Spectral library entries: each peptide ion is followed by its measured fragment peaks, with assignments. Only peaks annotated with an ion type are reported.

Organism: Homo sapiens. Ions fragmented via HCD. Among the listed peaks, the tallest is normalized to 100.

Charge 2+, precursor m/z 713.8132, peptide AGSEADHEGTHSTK
110.071	100	Imm-H
129.066	20	b2
129.102	49	y1-H2O
130.086	18	y1-NH3
147.113	44	y1
189.087	16	internal ST
198.087	22	b3-H2O
216.098	28	b3
217.083	17	internal SE
225.099	15	internal HS
248.160	36	y2
317.184	11	y3-H2O
327.130	19	b4-H2O
335.193	50	y3
398.170	13	b5-H2O
630.318	21	y6
741.354	13	y7-H2O
759.359	18	y7
797.302	20	b8
878.411	11	y8-H2O
896.419	19	y8
1011.446	16	y9
1082.488	20	y10
Chance of being right: 99%

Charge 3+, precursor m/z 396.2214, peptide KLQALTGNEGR
112.087	4	Imm-R-NH3
131.081	4	internal TG-CO
157.133	5	internal AL-CO
158.092	18	y1-NH3
159.076	8	internal TG
172.072	6	internal GN
172.089	4	y3-H2O^2
172.107	6	internal QA-CO
175.119	22	y1
185.128	4	internal AL
200.102	17	internal QA
212.138	7	b4-H2O^2
215.113	9	y2-NH3
215.138	3	internal LT
224.175	7	b2-H2O
225.158	5	b2-NH3
232.140	82	y2
242.149	18	internal LQ
242.185	12	b2
244.092	4	internal NE
273.118	3	internal TGN
286.175	3	internal ALT
308.144	4	y6-H2O^2
308.638	4	y6-NH3^2
313.186	31	internal LQA
317.150	4	y6^2
319.696	7	b6-NH3^2
328.206	11	b6^2
343.171	18	y3-H2O
347.715	4	b7-H2O^2
352.234	12	b3-H2O
353.216	15	b3-NH3
361.182	38	y3
370.244	18	b3
413.287	4	a4
423.270	14	b4-H2O
424.254	25	b4-NH3
441.281	97	b4
458.199	17	y4-NH3
475.225	52	y4
515.220	30	y5-NH3
526.371	5	a5
532.246	100	y5
537.342	6	b5-NH3
554.364	29	b5
615.283	8	y6-H2O
616.268	19	y6-NH3
633.293	68	y6
728.365	5	y7-H2O
799.403	7	y8-H2O
Chance of being right: 99%

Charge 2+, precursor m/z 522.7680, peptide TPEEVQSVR
158.092	3	y1-NH3
171.112	33	a2
175.118	21	y1
181.097	5	b2-H2O
187.106	1	internal SV
199.107	49	b2
227.102	33	internal PE
228.133	3	internal VQ
231.096	4	internal EE-CO
236.137	1	y4-H2O^2
241.081	4	internal EE-H2O
257.160	2	y2-NH3
259.092	6	internal EE
274.186	5	y2
310.139	13	b3-H2O
328.150	11	b3
340.150	3	internal EEV-H2O
344.192	3	y3-NH3
356.144	21	internal PEE
358.158	3	internal EEV
361.219	28	y3
439.181	4	b4-H2O
455.212	6	internal PEEV
457.191	9	b4
463.240	10	y8-H2O^2
471.266	9	y4-H2O
472.245	79	y8^2
489.277	46	y4
513.765	5	precursor-H2O^2
528.263	3	a5
538.251	2	b5-H2O
556.258	2	b5
588.345	66	y5
699.377	10	y6-H2O
717.387	100	y6
828.417	18	y7-H2O
846.430	88	y7
943.481	11	y8
Chance of being right: 99%